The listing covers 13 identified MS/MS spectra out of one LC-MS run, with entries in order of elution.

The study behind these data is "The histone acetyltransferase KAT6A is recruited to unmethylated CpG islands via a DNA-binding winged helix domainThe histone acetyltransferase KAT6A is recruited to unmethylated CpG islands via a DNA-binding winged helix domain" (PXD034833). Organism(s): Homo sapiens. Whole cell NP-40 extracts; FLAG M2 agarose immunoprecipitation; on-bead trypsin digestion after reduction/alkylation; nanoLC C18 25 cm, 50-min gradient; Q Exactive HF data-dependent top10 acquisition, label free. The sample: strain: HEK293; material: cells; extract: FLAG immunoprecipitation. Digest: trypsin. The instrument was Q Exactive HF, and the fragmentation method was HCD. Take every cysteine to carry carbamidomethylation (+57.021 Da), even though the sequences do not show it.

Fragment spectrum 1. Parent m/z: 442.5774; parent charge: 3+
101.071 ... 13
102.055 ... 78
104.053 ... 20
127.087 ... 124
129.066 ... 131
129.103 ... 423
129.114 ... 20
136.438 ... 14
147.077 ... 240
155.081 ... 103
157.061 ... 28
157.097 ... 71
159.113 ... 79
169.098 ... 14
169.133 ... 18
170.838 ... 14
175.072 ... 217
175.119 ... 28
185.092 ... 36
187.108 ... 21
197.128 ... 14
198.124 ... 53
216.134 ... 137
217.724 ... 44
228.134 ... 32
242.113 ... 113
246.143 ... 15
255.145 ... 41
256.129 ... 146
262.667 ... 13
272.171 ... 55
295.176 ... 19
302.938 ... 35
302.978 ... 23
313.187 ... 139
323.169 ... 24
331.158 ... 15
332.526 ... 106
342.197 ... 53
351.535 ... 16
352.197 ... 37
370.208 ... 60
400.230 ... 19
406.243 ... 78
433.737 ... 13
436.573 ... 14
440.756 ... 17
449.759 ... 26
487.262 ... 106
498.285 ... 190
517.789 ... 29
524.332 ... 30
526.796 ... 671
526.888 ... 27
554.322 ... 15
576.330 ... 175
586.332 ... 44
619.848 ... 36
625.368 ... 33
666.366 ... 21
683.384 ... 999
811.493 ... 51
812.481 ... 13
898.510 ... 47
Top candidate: SSVGPSKPVSQPR
Est. probability: 99%
Other candidates: n/a
Precursor mass error: +0.3 ppm
Precursor neutral mass: 1324.710 Da
Ions assigned:
immonium Q	101.071
internal GP-CO	127.087
internal VG-CO	129.103
immonium R	129.114
a2	147.077
internal GP	155.081
b2-H2O	157.061
internal VG	157.097
internal SV-CO	159.113
internal SV-H2O	169.098
internal PV-CO	169.133
b2	175.072
y1	175.119
internal PS	185.092
internal SV	187.108
internal PV	197.128
internal SK-H2O	198.124
internal SK	216.134
internal GPS	242.113
a3	246.143
y2-NH3	255.145
b3-H2O	256.129
y2	272.171
internal PSK-H2O	295.176
internal PSK	313.187
b4	331.158
y6 2+	342.197
y10 3+	351.535
internal GPSK	370.208
y3	400.230
y7 2+	406.243
prec-H2O 3+	436.573
y8-H2O 2+	440.756
y8 2+	449.759
y4	487.262
y9 2+	498.285
y10-H2O 2+	517.789
y10 2+	526.796
y11 2+	576.330
y5	586.332
y12 2+	619.848
y6	683.384
y8	898.510

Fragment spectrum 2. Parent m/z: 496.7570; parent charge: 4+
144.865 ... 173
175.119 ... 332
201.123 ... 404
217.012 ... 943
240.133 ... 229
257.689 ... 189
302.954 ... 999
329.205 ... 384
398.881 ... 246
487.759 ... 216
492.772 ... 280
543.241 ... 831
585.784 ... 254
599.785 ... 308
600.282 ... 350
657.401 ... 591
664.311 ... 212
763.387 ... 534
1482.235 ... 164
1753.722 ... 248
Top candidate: RRPDQMEDGLEPEKKR
Est. probability: 90%
Other candidates: n/a
Precursor mass error: +1.7 ppm
Precursor neutral mass: 1982.999 Da
Ions assigned:
y1	175.119
y5 2+	329.205
b9 2+	543.241
b10 2+	599.785
b10 2+ isotope	600.282
y5	657.401
b11 2+	664.311

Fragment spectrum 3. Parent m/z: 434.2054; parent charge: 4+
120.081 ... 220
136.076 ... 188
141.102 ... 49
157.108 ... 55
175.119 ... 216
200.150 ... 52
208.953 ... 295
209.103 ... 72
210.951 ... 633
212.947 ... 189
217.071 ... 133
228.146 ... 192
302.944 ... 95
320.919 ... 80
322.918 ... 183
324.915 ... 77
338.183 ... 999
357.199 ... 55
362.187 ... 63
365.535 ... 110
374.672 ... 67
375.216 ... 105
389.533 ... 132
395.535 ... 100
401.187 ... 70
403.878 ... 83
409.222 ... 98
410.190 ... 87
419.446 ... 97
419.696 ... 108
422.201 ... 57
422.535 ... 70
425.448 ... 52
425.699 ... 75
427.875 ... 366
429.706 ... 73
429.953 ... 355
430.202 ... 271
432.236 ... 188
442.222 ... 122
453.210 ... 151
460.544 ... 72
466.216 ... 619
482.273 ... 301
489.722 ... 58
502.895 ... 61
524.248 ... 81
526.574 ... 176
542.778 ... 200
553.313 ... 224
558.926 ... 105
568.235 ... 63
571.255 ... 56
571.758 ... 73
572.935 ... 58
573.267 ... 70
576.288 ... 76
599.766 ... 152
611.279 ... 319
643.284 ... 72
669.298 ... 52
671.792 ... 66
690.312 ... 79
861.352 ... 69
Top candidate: RAFGSGYRRDDDYR
Est. probability: 90%
Other candidates: n/a
Precursor mass error: -6.0 ppm
Precursor neutral mass: 1732.792 Da
Ions assigned:
immonium F	120.081
immonium Y	136.076
y1-H2O	157.108
y1	175.119
a2	200.150
b2	228.146
y2	338.183
b3	375.216
b10 3+	389.533
b11 3+	427.875
prec-H2O 4+	429.706
prec-NH3 4+	429.953
prec-NH3 4+ isotope	430.202
b4	432.236
y3	453.210
b12 3+	466.216
y7-NH3 2+	489.722
y12 3+	502.895
y13 3+	526.574
y4	568.235
y8-NH3 2+	571.255
y8-NH3 2+ isotope	571.758
b6	576.288
y9-NH3 2+	599.766
y10-NH3 2+	643.284
y11-NH3 2+	671.792
b12-NH3 2+	690.312

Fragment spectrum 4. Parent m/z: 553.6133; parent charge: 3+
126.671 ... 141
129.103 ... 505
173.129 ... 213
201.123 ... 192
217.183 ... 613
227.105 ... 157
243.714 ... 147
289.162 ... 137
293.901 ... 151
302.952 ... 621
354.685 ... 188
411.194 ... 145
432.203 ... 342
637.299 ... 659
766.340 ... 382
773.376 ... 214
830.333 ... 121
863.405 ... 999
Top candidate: LSGKPQNAPEGYQNR
Est. probability: 90%
Other candidates: n/a
Precursor mass error: +0.5 ppm
Precursor neutral mass: 1657.818 Da
Ions assigned:
a2	173.129
b2	201.123
internal PE	227.105
y2	289.162
b7-NH3 2+	354.685
y7 2+	432.203
y5	637.299
y6	766.340
y14 2+	773.376
y7	863.405

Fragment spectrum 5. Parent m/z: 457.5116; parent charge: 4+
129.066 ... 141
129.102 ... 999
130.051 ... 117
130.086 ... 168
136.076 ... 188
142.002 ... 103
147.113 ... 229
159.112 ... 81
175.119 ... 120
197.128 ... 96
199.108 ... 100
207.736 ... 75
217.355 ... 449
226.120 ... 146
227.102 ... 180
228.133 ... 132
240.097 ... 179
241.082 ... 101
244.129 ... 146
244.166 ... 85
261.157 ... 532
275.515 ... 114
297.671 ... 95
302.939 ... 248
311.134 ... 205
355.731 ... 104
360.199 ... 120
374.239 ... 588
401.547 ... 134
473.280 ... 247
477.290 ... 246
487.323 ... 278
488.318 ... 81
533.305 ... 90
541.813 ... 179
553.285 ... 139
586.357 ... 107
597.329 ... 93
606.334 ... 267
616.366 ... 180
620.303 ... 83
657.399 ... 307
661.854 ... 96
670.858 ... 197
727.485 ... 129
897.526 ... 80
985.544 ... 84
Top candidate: KKGAKLTPEEEEILNK
Est. probability: 99%
Other candidates: n/a
Precursor mass error: +1.3 ppm
Precursor neutral mass: 1826.017 Da
Ions assigned:
internal GA	129.066
b2 2+	129.102
y1-NH3	130.086
y1	147.113
internal TP	199.108
internal PE	227.102
internal LN	228.133
y2-NH3	244.129
y4 2+	244.166
y2	261.157
b8 3+	275.515
b7-NH3 2+	355.731
y3	374.239
b9 2+	477.290
y4	487.323
b10-NH3 2+	533.305
b10 2+	541.813
b11-H2O 2+	597.329
b11 2+	606.334
y5	616.366
b12-H2O 2+	661.854
b12 2+	670.858
b7	727.485

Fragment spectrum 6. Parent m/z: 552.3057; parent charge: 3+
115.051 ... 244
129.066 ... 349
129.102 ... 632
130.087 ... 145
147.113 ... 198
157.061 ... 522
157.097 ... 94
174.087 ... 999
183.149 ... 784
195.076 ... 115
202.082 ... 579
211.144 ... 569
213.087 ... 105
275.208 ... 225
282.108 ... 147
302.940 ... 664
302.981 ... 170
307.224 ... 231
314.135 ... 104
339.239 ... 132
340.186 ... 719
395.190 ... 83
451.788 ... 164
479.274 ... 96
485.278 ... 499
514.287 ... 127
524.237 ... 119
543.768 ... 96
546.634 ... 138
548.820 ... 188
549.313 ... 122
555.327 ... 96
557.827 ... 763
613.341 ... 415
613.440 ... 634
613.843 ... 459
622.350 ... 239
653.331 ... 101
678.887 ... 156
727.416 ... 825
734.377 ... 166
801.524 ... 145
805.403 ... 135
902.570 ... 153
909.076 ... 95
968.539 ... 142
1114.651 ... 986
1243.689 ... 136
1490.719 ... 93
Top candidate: NSPLEPDTSTPLKKK
Est. probability: 99%
Other candidates: n/a
Precursor mass error: +0.9 ppm
Precursor neutral mass: 1653.895 Da
Ions assigned:
y1-H2O	129.102
y1-NH3	130.087
y1	147.113
a2	174.087
internal PL-CO	183.149
b2	202.082
internal PL	211.144
internal PD	213.087
y2	275.208
b3-NH3	282.108
y5 2+	307.224
internal PDT	314.135
internal PLK	339.239
internal PLE	340.186
b4-NH3	395.190
y8 2+	451.788
y13 3+	485.278
b5-NH3	524.237
prec-NH3 3+	546.634
y10-H2O 2+	548.820
y10-NH3 2+	549.313
y10 2+	557.827
y11-H2O 2+	613.341
y5	613.440
y11-NH3 2+	613.843
y11 2+	622.350
y12 2+	678.887
y13 2+	727.416
y7	801.524
y8	902.570
y10	1114.651
y11	1243.689

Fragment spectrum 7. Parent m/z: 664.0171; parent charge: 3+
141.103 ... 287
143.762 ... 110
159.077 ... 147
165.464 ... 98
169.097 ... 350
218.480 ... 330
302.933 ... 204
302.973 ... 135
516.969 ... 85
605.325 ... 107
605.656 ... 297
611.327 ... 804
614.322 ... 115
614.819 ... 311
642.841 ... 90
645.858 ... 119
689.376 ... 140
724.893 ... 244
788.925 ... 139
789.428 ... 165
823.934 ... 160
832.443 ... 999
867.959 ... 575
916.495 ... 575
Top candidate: SAPASQASLRATSSTQSLAR
Est. probability: 90%
Other candidates: n/a
Precursor mass error: +2.8 ppm
Precursor neutral mass: 1989.029 Da
Ions assigned:
internal AP-CO	141.103
b2	159.077
internal AP	169.097
y18 3+	611.327
b13 2+	614.819
y12 2+	645.858
y13 2+	689.376
y14 2+	724.893
y15 2+	788.925
y15 2+ isotope	789.428
y16-NH3 2+	823.934
y16 2+	832.443
y17 2+	867.959
y18 2+	916.495

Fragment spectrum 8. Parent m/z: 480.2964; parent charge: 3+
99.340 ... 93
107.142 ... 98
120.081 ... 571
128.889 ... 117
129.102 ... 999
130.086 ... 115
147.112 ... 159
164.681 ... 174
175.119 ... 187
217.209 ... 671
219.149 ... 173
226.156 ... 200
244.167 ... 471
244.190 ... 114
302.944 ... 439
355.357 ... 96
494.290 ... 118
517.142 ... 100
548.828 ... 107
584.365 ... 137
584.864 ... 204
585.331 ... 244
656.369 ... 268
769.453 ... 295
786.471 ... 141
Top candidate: RLISDALKAGAVPK
Est. probability: 90%
Other candidates: n/a
Precursor mass error: +0.4 ppm
Precursor neutral mass: 1437.867 Da
Ions assigned:
y1-H2O	129.102
y1-NH3	130.086
y1	147.112
y2-H2O	226.156
y2	244.167
b11 2+	548.828
b5	585.331
b6	656.369
b7	769.453

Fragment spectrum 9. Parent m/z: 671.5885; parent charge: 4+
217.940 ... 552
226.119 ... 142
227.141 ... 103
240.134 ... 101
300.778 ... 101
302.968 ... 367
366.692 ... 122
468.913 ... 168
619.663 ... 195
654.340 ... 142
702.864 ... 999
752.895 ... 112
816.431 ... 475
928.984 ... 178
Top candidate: [Gln->pyro-Glu]-QKNDEKTPQGAVPAYLLDREGQSR
Est. probability: 90%
Other candidates: n/a
Precursor mass error: -4.2 ppm
Precursor neutral mass: 2682.325 Da
Ions assigned:
internal PQ	226.119
b2	240.134
y6 2+	366.692
y12 3+	468.913
y17 3+	619.663
y11 2+	654.340
y12 2+	702.864
y15 2+	816.431
y17 2+	928.984

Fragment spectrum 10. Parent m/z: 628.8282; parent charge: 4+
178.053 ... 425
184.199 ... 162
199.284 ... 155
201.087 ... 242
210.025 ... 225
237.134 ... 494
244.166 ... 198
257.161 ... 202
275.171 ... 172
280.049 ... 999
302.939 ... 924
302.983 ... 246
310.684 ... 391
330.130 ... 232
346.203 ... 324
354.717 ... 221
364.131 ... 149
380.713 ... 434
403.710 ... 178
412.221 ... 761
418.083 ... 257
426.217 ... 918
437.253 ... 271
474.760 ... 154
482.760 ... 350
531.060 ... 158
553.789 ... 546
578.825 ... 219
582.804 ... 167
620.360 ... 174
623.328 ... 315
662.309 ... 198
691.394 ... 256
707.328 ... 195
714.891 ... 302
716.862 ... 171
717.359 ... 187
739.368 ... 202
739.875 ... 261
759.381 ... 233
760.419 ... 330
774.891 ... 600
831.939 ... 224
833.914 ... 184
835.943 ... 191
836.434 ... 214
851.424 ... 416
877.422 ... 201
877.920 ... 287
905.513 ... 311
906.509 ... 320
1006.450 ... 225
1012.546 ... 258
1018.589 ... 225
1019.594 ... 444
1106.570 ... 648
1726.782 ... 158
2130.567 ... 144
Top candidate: HRLVNACLAEELPHIHAFEQK
Est. probability: 90%
Other candidates: n/a
Precursor mass error: +1.3 ppm
Precursor neutral mass: 2511.284 Da
Ions assigned:
y2-H2O	257.161
y2	275.171
b5 2+	310.684
internal AEE	330.130
b6 2+	346.203
b7 2+	426.217
b8 2+	482.760
y9 2+	553.789
b10 2+	582.804
b5	620.360
b6	691.394
y12 2+	739.368
y12 2+ isotope	739.875
y6	759.381
y13 2+	774.891
b7	851.424
y9	1106.570

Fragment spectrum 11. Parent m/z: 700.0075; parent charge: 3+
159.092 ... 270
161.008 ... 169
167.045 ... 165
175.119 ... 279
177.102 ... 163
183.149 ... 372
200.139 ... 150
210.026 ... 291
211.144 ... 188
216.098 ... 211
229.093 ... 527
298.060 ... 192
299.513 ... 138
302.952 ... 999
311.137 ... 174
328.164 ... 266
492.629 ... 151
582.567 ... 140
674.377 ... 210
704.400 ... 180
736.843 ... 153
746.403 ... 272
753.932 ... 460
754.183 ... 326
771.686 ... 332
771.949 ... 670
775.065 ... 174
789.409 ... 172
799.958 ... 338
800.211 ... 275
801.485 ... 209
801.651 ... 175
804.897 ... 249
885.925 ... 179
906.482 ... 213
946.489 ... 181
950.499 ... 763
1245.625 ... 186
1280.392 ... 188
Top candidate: NNVYFSQSAANLDNAWKR
Est. probability: 90%
Other candidates: n/a
Precursor mass error: -1.0 ppm
Precursor neutral mass: 2097.001 Da
Ions assigned:
immonium W	159.092
y1	175.119
b2	229.093
b3-NH3	311.137
b3	328.164
y5	674.377
y6	789.409
y15 2+	885.925
y11	1245.625

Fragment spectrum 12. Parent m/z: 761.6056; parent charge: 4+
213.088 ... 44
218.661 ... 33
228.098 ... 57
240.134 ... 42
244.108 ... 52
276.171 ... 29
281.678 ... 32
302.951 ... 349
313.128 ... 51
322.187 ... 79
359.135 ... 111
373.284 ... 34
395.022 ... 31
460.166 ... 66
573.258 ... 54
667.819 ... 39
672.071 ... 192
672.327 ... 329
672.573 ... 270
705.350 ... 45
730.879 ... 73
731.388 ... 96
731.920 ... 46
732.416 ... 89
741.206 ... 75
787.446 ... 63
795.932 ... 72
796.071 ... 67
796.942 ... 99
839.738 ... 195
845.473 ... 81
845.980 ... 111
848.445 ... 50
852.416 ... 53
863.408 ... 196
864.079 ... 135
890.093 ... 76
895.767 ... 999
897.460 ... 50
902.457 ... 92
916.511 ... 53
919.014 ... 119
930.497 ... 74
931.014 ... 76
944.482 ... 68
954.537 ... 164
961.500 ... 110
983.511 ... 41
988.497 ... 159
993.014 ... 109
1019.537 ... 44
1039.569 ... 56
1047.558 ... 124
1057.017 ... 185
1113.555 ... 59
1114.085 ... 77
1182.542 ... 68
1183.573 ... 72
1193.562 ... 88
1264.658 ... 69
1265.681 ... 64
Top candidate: DGWPAMCIHGDKSQPERDWVLNEFR
Est. probability: 90%
Other candidates: n/a
Precursor mass error: +2.2 ppm
Precursor neutral mass: 3042.393 Da
Ions assigned:
y2	322.187
b3	359.135
internal PAMC	460.166
y22 4+	672.071
y22 4+ isotope	672.327
y22 4+ 2nd isotope	672.573
y11 2+	730.879
y20 3+	839.738
y21 3+	863.408
y22 3+	895.767
y14 2+	902.457
y16 2+	988.497
y17 2+	1057.017
y18 2+	1113.555
y19 2+	1193.562

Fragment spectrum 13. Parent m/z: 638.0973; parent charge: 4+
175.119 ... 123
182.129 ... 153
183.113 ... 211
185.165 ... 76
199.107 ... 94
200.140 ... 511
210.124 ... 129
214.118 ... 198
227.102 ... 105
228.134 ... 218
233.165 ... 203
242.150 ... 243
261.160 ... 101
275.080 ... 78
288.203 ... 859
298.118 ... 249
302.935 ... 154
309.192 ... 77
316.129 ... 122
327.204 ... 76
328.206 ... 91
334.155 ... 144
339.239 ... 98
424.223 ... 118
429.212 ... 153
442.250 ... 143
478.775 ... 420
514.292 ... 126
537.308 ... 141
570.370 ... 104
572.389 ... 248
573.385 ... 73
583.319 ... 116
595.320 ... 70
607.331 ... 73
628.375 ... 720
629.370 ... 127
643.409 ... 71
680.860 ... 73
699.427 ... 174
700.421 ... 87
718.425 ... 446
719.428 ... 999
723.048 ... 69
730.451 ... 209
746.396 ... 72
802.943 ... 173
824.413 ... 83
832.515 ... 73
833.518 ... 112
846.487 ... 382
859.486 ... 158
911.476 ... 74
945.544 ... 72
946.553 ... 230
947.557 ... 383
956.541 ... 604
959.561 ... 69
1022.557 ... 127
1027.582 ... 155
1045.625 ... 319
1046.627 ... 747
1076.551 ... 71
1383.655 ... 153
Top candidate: ESKKEDLVFIFWAPESAPLKSK
Est. probability: 90%
Other candidates: n/a
Precursor mass error: +0.9 ppm
Precursor neutral mass: 2548.360 Da
Ions assigned:
b4-H2O 2+	228.134
y9 2+	478.775
y10 2+	514.292
b10 2+	595.320
y11 2+	607.331
y6	643.409
y12 2+	680.860
y7	730.451
y8	859.486
b8-H2O	911.476
y9	956.541
y10	1027.582
b9	1076.551